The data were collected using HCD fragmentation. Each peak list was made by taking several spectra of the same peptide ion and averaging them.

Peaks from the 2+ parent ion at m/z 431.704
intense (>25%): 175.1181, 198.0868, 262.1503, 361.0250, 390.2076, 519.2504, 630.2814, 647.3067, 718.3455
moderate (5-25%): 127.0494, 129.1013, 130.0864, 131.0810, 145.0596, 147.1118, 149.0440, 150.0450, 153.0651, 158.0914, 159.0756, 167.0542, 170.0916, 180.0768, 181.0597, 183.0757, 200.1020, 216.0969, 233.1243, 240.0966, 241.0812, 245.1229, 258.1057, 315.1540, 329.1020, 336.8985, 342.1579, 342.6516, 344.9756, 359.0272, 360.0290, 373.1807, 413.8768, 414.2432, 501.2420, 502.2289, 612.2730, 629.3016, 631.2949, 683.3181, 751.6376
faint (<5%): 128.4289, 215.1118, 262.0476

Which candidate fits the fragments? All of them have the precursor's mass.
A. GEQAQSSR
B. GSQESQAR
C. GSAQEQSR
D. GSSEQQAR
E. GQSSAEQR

Pick C, GSAQEQSR.

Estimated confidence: 0.99
Marked peaks: b2-H2O = 127.0494, int. SA-CO = 131.0810, b2 = 145.0596, y1-NH3 = 158.0914, int. SA = 159.0756, y1 = 175.1181, b3-H2O = 198.0868, int. AQ = 200.1020, b3 = 216.0969, int. QE-H2O = 240.0966, y2-NH3 = 245.1229, int. QE = 258.1057, y2 = 262.1503, y5-H2O²⁺ = 315.1540, y3-NH3 = 373.1807, y3 = 390.2076, y4-H2O = 501.2420, y4-NH3 = 502.2289, y4 = 519.2504, y5-H2O = 629.3016, y5-NH3 = 630.2814, y5-NH3 13C = 631.2949, y5 = 647.3067, y6 = 718.3455